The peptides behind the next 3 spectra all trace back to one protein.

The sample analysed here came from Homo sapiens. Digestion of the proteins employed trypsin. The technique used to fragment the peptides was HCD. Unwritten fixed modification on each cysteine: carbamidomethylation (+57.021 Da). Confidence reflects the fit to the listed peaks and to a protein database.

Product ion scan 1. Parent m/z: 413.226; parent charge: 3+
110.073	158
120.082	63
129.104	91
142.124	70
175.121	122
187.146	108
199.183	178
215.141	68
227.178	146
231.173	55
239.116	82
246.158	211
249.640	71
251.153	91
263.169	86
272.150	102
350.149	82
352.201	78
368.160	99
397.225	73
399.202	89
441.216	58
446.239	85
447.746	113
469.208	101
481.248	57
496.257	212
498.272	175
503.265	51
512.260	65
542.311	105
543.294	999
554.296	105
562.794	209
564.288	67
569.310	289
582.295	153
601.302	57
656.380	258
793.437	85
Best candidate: LTETHLPAQ(+0.98)AR - firm
Peak annotations:
110.073	158	imm(H)
120.082	63	none
129.104	91	none
142.124	70	none
175.121	122	y1
187.146	108	a2
199.183	178	none
215.141	68	b2
227.178	146	none
231.173	55	none
239.116	82	int(TH)
246.158	211	y2
249.640	71	none
251.153	91	int(HL)
263.169	86	none
272.150	102	y5^2
350.149	82	int(ETH-H2O)
352.201	78	int(THL)
368.160	99	int(ETH)
397.225	73	y7^2
399.202	89	none
441.216	58	none
446.239	85	y4
447.746	113	y8^2
469.208	101	int(TETH)
481.248	57	int(ETHL)
496.257	212	none
498.272	175	none
503.265	51	y9-H2O^2
512.260	65	none
542.311	105	none
543.294	999	y5
554.296	105	a5
562.794	209	y10^2
564.288	67	b5-H2O
569.310	289	none
582.295	153	b5
601.302	57	none
656.380	258	y6
793.437	85	y7

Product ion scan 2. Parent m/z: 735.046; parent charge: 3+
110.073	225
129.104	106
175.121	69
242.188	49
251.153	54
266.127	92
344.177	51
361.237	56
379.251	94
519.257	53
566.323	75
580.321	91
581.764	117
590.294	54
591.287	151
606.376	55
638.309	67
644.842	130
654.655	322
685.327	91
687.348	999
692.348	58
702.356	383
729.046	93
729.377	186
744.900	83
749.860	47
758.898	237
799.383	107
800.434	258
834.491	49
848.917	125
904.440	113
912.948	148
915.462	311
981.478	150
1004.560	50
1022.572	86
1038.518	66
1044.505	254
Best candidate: KLHQVVETSHEDLPASQER - firm
Peak annotations:
110.073	225	imm(H)
129.104	106	none
175.121	69	y1
242.188	49	b2
251.153	54	int(LH)
266.127	92	int(HQ)
344.177	51	y6^2
361.237	56	b3-H2O
379.251	94	b3
519.257	53	y4
566.323	75	none
580.321	91	b10^2
581.764	117	none
590.294	54	y5
591.287	151	y10^2
606.376	55	b5
638.309	67	none
644.842	130	b11^2
654.655	322	y17^3
685.327	91	y12^2
687.348	999	y6
692.348	58	y18^3
702.356	383	b12^2
729.046	93	precursor-H2O^3
729.377	186	precursor-NH3^3
744.900	83	none
749.860	47	none
758.898	237	b13^2
799.383	107	y14^2
800.434	258	y7
834.491	49	b7
848.917	125	y15^2
904.440	113	y16-NH3^2
912.948	148	y16^2
915.462	311	y8
981.478	150	y17^2
1004.560	50	b9-H2O
1022.572	86	b9
1038.518	66	none
1044.505	254	y9

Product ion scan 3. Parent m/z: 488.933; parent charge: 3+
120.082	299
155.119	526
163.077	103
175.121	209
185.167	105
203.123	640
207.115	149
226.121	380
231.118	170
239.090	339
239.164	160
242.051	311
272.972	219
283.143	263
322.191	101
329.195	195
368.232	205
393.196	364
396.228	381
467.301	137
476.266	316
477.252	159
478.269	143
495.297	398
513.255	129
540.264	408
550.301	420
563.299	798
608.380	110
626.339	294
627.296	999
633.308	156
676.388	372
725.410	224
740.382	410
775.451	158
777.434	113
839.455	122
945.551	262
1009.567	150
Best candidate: VMPQGLVISFAM(+15.99)R - firm
Peak annotations:
120.082	299	imm(F)
155.119	526	none
163.077	103	none
175.121	209	y1
185.167	105	none
203.123	640	a2
207.115	149	none
226.121	380	none
231.118	170	b2
239.090	339	none
239.164	160	none
242.051	311	none
272.972	219	none
283.143	263	int(PQG)
322.191	101	none
329.195	195	y3-CH4SO
368.232	205	none
393.196	364	y3
396.228	381	int(PQGL)
467.301	137	none
476.266	316	y4-CH4SO
477.252	159	none
478.269	143	none
495.297	398	int(PQGLV)
513.255	129	b5
540.264	408	y4
550.301	420	none
563.299	798	y5-CH4SO
608.380	110	int(PQGLVI)
626.339	294	b6
627.296	999	y5
633.308	156	none
676.388	372	y6-CH4SO
725.410	224	b7
740.382	410	y6
775.451	158	y7-CH4SO
777.434	113	none
839.455	122	y7
945.551	262	none
1009.567	150	y9

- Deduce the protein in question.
  Mitotic checkpoint serine/threonine-protein kinase BUB1 (BUB1, O43683).

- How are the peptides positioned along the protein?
  LTETHLPAQAR (147-157), KLHQVVETSHEDLPASQER (299-317), VMPQGLVISFAMR (888-900).

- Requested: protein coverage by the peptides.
  The coverage comes to 43 of 1085 residues, or 4%.